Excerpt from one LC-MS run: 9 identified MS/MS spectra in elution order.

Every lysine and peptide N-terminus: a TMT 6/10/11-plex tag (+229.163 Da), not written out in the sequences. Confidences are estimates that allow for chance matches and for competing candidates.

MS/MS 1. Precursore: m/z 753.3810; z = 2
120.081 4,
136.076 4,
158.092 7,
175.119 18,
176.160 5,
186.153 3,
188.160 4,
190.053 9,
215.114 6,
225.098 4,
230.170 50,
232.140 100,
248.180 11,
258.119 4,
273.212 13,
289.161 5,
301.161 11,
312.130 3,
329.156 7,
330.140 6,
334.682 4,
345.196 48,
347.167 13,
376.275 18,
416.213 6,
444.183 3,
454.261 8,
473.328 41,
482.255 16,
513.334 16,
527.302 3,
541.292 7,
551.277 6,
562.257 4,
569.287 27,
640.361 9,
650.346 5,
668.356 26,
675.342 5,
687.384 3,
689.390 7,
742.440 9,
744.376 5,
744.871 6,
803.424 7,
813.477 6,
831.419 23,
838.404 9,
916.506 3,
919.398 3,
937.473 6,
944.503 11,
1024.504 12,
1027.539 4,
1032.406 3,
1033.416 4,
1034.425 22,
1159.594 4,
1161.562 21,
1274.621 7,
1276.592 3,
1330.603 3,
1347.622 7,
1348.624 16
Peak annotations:
136.076 imm Y
158.092 y1-NH3
175.119 y1
215.114 y2-NH3
225.098 internal HS
230.170 tag ion
232.140 y2
329.156 y3-H2O
330.140 y3-NH3
345.196 b1
347.167 y3
416.213 b5++
444.183 y4-NH3
454.261 a2
482.255 b2
541.292 a3
551.277 b3-H2O
562.257 y5
569.287 b3
640.361 a4
650.346 b4-H2O
668.356 b4
675.342 y6
744.376 parent-H2O++
744.871 parent-NH3++
803.424 a5
831.419 b5
838.404 y7
916.506 a6
937.473 y8
944.503 b6
1024.504 y9
1027.539 b7-H2O
1159.594 b8
1161.562 y10
1274.621 b9
Best candidate: DHSVYLTNDGR, probability 0.99
Order taken from the database: T7-N8

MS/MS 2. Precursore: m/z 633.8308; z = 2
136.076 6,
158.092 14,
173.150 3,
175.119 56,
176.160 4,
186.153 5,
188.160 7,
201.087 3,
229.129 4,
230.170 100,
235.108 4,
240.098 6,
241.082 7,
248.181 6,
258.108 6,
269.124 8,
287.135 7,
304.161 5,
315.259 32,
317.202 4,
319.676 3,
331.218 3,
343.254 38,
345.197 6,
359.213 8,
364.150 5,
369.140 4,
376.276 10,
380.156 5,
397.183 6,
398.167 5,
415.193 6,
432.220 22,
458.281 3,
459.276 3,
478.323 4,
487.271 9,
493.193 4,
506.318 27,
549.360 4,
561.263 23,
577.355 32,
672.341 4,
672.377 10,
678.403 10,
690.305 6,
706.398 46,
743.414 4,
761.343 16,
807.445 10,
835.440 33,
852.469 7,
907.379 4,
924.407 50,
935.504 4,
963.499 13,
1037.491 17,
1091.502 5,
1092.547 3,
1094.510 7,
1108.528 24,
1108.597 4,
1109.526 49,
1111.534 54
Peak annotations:
136.076 imm Y
158.092 y1-NH3
175.119 y1
201.087 internal AE
230.170 tag ion
235.108 internal YA
240.098 internal EQ-H2O
258.108 internal EQ
287.135 y2-NH3
304.161 y2
315.259 a1
343.254 b1
364.150 internal YAE
415.193 y3-NH3
432.220 y3
478.323 a2
493.193 internal YAEE
506.318 b2
549.360 a3
561.263 y4
577.355 b3
678.403 a4
690.305 y5
706.398 b4
761.343 y6
807.445 a5
835.440 b5
907.379 y7-NH3
924.407 y7
935.504 a6
963.499 b6
1092.547 b7
Best candidate: IYAEEQER, probability 0.99
Order taken from the database: none

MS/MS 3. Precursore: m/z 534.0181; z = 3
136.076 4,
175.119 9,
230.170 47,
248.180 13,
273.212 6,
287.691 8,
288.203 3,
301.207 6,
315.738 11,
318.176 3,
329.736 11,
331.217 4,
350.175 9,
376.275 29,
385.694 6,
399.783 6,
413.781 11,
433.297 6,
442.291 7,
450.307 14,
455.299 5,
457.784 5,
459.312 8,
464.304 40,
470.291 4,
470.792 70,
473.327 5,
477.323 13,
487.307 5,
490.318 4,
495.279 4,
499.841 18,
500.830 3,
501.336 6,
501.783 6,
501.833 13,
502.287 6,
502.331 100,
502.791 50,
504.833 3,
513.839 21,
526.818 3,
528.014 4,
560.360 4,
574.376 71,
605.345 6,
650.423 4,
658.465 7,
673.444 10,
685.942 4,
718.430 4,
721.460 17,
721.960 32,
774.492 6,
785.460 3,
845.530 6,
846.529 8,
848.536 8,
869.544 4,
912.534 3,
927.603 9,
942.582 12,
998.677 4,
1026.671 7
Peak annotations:
230.170 tag ion
273.212 a1
287.691 y3++
301.207 b1
329.736 b2++
376.275 y1
413.781 b4++
455.299 b5-H2O++
459.312 y2-H2O
464.304 b5++
477.323 y2
504.833 b6-H2O++
513.839 b6++
528.014 parent-H2O+++
574.376 y3
650.423 y8++
658.465 b2
673.444 y4
774.492 y5
845.530 y6
927.603 b5
942.582 y7
998.677 a6
1026.671 b6
Best candidate: AKPATVPTK, probability 0.99
Order taken from the database: none

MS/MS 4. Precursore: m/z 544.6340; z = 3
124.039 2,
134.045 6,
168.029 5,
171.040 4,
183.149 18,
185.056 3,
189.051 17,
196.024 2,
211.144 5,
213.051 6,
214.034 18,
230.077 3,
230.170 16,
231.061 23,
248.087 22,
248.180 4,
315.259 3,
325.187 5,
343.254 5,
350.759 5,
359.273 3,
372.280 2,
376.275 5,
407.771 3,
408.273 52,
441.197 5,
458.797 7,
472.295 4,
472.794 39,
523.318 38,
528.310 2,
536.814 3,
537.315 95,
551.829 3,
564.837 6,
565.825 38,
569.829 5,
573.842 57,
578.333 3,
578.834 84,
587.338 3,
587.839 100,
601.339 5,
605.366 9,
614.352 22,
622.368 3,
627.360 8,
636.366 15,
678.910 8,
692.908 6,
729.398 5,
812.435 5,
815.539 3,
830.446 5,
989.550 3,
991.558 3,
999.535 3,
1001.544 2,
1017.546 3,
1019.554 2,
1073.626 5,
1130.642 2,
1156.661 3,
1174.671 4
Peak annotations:
134.045 y1
183.149 internal PI-CO
211.144 internal PI
230.077 y2-H2O
230.170 tag ion
231.061 y2-NH3
248.087 y2
315.259 a1
325.187 internal PIN
343.254 b1
350.759 b2++
408.273 b3++
441.197 y4-NH3
472.794 b4++
528.310 b5-H2O++
537.315 b5++
578.834 b6-H2O++
587.839 b6++
627.360 b7-H2O++
636.366 b7++
692.908 b8++
815.539 b3
1073.626 b5
1156.661 b6-H2O
1174.671 b6
Best candidate: IKDEETPIND, probability 0.99
Order taken from the database: none

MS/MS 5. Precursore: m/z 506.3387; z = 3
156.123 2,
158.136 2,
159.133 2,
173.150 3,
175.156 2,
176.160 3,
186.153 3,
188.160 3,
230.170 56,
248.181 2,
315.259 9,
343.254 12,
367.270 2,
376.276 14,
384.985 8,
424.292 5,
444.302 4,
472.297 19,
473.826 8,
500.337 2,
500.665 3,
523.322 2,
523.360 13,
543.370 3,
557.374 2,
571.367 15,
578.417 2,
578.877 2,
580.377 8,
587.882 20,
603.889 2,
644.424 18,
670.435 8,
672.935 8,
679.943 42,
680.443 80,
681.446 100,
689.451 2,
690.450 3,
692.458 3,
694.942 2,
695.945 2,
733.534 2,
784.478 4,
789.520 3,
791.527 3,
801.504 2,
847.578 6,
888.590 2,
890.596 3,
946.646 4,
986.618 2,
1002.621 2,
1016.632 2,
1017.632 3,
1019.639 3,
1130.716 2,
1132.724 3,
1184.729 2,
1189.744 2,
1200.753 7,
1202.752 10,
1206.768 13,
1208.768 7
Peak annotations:
230.170 tag ion
315.259 a1
343.254 b1
367.270 y2++
376.276 y1
424.292 y3++
444.302 a2
472.297 b2
473.826 y4++
500.337 parent-H2O+++
500.665 parent-NH3+++
523.360 y5++
543.370 a3
571.367 b3
578.877 y6-H2O++
587.882 y6++
670.435 b4
733.534 y2
784.478 b5
847.578 y3
946.646 y4
Best candidate: LEVVNKK, probability 0.99
Order taken from the database: none

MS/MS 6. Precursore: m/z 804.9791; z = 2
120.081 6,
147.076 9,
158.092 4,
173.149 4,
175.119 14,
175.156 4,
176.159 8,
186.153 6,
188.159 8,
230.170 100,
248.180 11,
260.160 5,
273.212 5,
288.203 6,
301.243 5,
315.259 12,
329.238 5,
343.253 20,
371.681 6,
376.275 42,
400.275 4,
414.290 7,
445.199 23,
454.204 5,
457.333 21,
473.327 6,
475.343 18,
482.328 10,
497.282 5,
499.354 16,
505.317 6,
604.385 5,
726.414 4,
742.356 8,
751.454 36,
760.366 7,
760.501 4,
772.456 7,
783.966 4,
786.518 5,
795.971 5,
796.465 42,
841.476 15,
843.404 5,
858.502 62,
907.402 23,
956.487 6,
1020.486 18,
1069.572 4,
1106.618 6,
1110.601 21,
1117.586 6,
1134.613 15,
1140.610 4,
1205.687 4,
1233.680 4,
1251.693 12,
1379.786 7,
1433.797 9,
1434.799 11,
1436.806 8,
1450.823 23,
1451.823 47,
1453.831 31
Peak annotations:
120.081 imm F
230.170 tag ion
315.259 a1
343.253 b1
376.275 y1
457.333 y2-H2O
475.343 y2
482.328 b2-NH3
499.354 b2
604.385 y3
751.454 y4
795.971 parent-H2O++
796.465 parent-NH3++
841.476 b5-NH3
858.502 b5
1106.618 a7
1110.601 y7
1117.586 b7-NH3
1134.613 b7
1205.687 a8
1233.680 b8
Best candidate: LRPFDFEVK, probability 0.99
Order taken from the database: P3-D5

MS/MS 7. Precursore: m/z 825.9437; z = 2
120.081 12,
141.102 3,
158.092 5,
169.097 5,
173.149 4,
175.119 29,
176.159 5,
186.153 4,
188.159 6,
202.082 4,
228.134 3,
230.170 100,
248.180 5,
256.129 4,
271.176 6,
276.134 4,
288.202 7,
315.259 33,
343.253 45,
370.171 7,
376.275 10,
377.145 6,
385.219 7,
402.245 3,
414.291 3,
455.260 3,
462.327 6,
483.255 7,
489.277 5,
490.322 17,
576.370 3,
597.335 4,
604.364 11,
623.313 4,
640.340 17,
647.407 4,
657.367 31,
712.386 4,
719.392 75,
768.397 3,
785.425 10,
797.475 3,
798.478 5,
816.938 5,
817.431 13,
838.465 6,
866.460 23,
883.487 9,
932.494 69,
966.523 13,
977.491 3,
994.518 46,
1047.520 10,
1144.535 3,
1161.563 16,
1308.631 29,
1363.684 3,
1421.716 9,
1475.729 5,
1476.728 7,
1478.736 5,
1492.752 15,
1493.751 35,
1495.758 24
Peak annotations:
120.081 imm F
141.102 internal PA-CO
158.092 y1-NH3
169.097 internal PA
175.119 y1
202.082 internal SN
228.134 internal NL
230.170 tag ion
256.129 internal PAS
271.176 y2-NH3
276.134 internal FQ
288.202 y2
315.259 a1
343.253 b1
370.171 internal PASN
377.145 internal FND
385.219 y3-NH3
402.245 y3
462.327 a2
483.255 internal PASNL
489.277 y4
490.322 b2
576.370 a3
604.364 b3
640.340 y6-NH3
657.367 y6
719.392 b4
768.397 y7-NH3
785.425 y7
816.938 parent-H2O++
817.431 parent-NH3++
838.465 a5
866.460 b5
932.494 y8
966.523 a6
977.491 b6-NH3
994.518 b6
1047.520 y9
1144.535 y10-NH3
1161.563 y10
1308.631 y11
1363.684 b10
Best candidate: LFNDFQPASNLR, probability 0.99
Order taken from the database: P7-A8

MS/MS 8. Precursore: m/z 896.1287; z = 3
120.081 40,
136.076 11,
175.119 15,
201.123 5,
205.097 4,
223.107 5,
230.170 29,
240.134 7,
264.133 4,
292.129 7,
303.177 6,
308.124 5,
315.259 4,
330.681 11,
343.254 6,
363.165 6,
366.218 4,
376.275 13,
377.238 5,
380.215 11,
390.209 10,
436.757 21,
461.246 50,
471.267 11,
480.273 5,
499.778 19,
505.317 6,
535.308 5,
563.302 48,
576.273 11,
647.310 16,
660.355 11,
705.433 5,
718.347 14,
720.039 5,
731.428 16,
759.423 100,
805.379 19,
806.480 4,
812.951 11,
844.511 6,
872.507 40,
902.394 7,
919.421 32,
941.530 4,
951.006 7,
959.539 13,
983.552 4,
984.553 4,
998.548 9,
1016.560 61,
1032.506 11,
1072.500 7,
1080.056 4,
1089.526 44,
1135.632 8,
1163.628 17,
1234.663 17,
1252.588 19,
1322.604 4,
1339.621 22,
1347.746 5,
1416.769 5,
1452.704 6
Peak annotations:
120.081 imm F
136.076 imm Y
175.119 y1
201.123 internal IS
205.097 internal GF
230.170 tag ion
292.129 internal SGF
303.177 y2
308.124 internal SYG
363.165 internal SGFA
377.238 b1
390.209 y3
461.246 y4
535.308 a3
563.302 b3
576.273 y5
647.310 y6
660.355 b4
718.347 y7
731.428 a5
759.423 b5
805.379 y8
844.511 a6
872.507 b6
902.394 y9-NH3
919.421 y9
941.530 b7-H2O
959.539 b7
998.548 b8-H2O
1016.560 b8
1032.506 y10
1072.500 y11-NH3
1089.526 y11
1135.632 a9
1163.628 b9
1234.663 b10
1252.588 y12
1322.604 y13-NH3
1339.621 y13
1347.746 b11
1416.769 b12-H2O
1452.704 y14
Best candidate: FGEPVISGFALSYGLNSAADASQR, probability 0.99
Order taken from the database: G2-E3

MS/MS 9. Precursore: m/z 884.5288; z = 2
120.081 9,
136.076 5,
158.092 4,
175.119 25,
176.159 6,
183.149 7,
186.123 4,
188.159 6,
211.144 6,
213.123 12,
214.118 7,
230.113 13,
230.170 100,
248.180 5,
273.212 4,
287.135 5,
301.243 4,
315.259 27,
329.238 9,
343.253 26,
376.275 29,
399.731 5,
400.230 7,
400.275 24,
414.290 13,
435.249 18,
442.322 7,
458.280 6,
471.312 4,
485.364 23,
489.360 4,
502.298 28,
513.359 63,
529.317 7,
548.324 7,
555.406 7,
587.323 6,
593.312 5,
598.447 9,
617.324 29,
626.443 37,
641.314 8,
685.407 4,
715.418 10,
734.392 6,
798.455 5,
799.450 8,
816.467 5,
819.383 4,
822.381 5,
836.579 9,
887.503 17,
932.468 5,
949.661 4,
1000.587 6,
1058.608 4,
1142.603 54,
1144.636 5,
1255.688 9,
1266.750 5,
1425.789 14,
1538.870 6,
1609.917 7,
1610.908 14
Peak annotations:
158.092 y1-NH3
175.119 y1
183.149 internal IP-CO
211.144 internal IP
230.170 tag ion
287.135 y2-NH3
315.259 a1
343.253 b1
400.275 b2
485.364 a3
502.298 y4
513.359 b3
598.447 a4
617.324 y5
626.443 b4
641.314 internal PLISDD
819.383 y7
836.579 b6
932.468 y8
949.661 b7
1142.603 y10
1255.688 y11
1266.750 b10
1425.789 y13
Best candidate: IGLIPLISDDVVER, probability 0.99
Order taken from the database: P5-L6, S8-D9, V11-E13

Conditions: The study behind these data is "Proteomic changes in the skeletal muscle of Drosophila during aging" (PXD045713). Sampled organism(s): Drosophila melanogaster. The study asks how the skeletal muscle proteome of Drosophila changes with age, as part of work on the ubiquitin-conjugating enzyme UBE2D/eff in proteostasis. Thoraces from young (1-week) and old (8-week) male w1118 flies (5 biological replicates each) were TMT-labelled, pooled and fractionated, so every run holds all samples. Sample details: run type: fraction series; strain: w1118; material: thorax (skeletal muscle), male; mixed conditions: age 1 week and 8 weeks; fraction: 6. Digestion protease: trypsin. The mass spectrometer used was Orbitrap Fusion, with HCD as the fragmentation method.